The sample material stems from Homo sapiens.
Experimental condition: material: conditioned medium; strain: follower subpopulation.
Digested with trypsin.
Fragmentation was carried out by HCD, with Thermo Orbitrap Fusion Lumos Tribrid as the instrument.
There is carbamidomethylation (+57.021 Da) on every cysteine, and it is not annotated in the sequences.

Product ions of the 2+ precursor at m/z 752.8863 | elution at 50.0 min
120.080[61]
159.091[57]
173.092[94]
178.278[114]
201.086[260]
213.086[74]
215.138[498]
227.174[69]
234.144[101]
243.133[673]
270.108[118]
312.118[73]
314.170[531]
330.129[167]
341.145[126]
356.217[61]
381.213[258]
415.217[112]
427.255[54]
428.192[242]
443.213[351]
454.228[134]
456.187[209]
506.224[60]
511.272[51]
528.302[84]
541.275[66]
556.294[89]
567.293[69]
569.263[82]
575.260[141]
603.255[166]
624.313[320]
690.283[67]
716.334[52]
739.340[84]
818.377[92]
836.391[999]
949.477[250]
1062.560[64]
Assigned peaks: 234.144 y2 +SK, 381.213 y3 +F, 567.293 y4 +W, 624.313 y5 +G, 739.340 y6 +D, 836.391 y7 +P, 949.477 y8 +I, 1062.560 y9 +I, 243.133 b2 +LE, 314.170 b3 +A, 443.213 b4 +E, 556.294 b5 +I, 818.377 y7-H2O, 215.138 a2, 415.217 a4, 528.302 a5, 173.092 internal EA-CO, 201.086 internal EA, 213.086 internal PD, 227.174 internal II, 270.108 internal PDG, 312.118 internal EAE-H2O, 330.129 internal EAE, 356.217 internal EII, 427.255 internal AEII, 456.187 internal PDGW, 603.255 internal PDGWF, 690.283 internal PDGWFS, 120.080 immonium F, 159.091 immonium W
Suggested sequence: LEAEIIPDGWFSK [0.99]
Modifications: none | Elemental formula: C71H105N15O21 | Precursor mass error: -1.9 ppm | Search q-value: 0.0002 | Protein match: Follistatin-related protein 1 (FSTL1, Q12841) | Precursor neutral mass: 1503.758 Da | Specificity: one end was not made by the enzyme | Order not fixed by the main ion series: L1-E2, S12-K13